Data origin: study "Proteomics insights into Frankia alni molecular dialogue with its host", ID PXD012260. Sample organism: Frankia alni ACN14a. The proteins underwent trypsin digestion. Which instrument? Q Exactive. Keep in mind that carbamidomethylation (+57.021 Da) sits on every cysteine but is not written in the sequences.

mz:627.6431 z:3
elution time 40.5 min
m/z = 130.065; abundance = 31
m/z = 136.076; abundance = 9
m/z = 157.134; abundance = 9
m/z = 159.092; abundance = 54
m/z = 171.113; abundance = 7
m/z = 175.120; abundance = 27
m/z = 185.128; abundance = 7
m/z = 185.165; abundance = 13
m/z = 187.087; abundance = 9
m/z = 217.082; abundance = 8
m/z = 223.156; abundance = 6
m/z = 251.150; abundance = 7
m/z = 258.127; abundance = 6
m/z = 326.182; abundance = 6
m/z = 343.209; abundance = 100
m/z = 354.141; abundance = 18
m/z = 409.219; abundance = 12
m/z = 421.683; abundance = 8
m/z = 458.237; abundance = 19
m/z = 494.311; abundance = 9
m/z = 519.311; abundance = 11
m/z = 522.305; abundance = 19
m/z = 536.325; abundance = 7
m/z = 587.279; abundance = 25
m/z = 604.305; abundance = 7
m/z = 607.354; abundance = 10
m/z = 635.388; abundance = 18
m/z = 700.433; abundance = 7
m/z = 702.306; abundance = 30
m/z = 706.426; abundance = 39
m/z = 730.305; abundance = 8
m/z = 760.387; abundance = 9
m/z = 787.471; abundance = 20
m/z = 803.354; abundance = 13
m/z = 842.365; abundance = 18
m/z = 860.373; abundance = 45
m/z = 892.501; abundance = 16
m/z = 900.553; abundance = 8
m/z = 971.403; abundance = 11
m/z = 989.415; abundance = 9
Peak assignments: y(3) at 343.209 | W immonium at 159.092 | y(8) at 860.373 | b(7) at 706.426 | y(6) at 702.306 | y(1) at 175.120 | y(5) at 587.279 | b(5) at 522.305 | y(4) at 458.237 | b(6) at 635.388 | y(8)-H2O at 842.365 | b(8) at 892.501 | y(7) at 803.354 | b(4) at 409.219 | y(9)-H2O at 971.403 | y(9) at 989.415 | int(LA-CO) at 157.134 | a(5) at 494.311 | y(8)-H2O++ at 421.683 | int(TD) at 217.082 | int(HI) at 251.150 | int(LA) at 185.128 | b(2) at 171.113 | y(3)-NH3 at 326.182 | int(HI-CO) at 223.156
Likeliest peptide: VATHILAWEGTDEDPAR, near certain, 99%
Elemental formula: C82H125N23O28 | Calculated mass: 1879.9064 Da | Protein match: Energy-dependent translational throttle protein EttA (ettA, Q0RPN7) | Location: 507-523